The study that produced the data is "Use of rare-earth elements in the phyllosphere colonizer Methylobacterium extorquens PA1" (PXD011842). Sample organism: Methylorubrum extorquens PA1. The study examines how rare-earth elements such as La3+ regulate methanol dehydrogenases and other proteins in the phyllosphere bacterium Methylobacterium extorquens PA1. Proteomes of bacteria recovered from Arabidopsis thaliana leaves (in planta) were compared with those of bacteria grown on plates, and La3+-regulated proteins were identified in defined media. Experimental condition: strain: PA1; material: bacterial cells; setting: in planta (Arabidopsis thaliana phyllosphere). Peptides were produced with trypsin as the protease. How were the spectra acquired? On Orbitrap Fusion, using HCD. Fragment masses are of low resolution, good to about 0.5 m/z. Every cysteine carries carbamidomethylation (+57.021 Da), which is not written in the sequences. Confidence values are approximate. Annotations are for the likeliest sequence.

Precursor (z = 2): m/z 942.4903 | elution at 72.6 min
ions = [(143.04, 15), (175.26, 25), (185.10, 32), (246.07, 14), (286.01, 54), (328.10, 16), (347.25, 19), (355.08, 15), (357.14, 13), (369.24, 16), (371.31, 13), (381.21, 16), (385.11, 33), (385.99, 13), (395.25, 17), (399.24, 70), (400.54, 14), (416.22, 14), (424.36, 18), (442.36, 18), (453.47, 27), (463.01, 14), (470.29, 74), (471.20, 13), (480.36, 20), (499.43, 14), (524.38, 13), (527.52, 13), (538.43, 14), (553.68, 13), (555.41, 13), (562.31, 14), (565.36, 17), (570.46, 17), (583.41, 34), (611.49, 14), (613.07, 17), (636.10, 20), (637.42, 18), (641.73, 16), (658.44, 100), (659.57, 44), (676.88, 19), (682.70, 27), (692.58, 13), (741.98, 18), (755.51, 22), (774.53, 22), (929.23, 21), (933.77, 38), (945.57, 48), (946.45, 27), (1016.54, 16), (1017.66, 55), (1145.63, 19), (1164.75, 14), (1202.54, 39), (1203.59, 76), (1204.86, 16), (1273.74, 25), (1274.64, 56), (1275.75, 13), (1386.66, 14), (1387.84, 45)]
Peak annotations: 175.26 (y1); 347.25 (y3); 658.44 (y6); 945.57 (y9); 1016.54 (y10); 1145.63 (y11); 1202.54 (y12); 1273.74 (y13); 637.42 (y13 2+); 1386.66 (y14); 385.11 (b4); 611.49 (b6); 442.36 (y4-H2O); 755.51 (y7-H2O); 480.36 (b5-H2O); 933.77 (precursor-H2O 2+); 659.57 (y6 isotope); 946.45 (y9 isotope)
First choice: LVDGLLAGEAGDDPTLTAR, probability 0.99
PTMs: none
Monoisotopic mass: 1882.9636 Da
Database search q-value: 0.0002
Order not fixed by the main ion series: L1-G4, G11-D13, P14-L16, T17-A18